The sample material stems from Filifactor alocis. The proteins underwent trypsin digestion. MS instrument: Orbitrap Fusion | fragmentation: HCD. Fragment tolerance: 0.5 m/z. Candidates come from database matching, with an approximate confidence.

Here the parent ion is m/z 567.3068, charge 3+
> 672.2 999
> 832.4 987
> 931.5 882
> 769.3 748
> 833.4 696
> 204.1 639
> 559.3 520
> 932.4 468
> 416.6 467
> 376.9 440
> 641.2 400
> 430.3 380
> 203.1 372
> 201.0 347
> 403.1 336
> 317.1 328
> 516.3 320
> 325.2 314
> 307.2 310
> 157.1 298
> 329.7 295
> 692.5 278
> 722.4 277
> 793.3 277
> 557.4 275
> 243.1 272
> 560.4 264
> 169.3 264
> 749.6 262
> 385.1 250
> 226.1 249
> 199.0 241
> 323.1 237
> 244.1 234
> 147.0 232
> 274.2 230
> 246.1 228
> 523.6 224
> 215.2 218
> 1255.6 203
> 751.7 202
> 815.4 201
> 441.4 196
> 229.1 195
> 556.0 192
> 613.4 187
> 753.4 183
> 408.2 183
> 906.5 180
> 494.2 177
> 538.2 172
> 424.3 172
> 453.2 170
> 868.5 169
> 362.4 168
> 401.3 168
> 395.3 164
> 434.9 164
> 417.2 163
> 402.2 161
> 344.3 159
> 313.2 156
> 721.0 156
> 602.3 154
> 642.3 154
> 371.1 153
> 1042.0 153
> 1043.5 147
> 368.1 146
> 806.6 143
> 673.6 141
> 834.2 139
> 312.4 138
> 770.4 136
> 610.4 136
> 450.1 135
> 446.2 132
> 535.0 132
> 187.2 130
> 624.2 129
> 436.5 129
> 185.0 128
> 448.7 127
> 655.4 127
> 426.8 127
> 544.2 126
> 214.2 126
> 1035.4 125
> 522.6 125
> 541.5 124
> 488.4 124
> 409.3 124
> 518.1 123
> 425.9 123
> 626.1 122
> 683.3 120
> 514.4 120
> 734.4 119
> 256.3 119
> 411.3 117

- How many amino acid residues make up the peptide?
  The peptide is 15 residues long.

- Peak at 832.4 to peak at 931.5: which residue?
  The gap amounts to 99.1; the matching residue is valine (V) at residue mass 99.1.

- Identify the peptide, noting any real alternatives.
  1. SDNKPVQVC[+57.0215]LEILGK | 0.99

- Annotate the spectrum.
  147.0 y1
185.0 b2-18
203.1 b2
204.1 y2
317.1 y3
385.1 b7^2
416.6 y7^2
430.3 y4
434.9 b8^2
559.3 y5
641.2 b6
642.3 b6+i
672.2 y6
692.5 y12^2 or b12^2
749.6 y13^2
769.3 b7
770.4 b7+i
832.4 y7
868.5 b8
931.5 y8
932.4 y8+i
1255.6 y11

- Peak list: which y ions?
  y1, y2, y3, y4, y5, y6, y7, y8, y11 and y13.

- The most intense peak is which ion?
  The signal at m/z 672.2 corresponds to y6, namely the last 6 residues (LEILGK), charge 1+.

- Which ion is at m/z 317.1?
  What appears at m/z 317.1 is y3, namely the last 3 residues (LGK), charge 1+.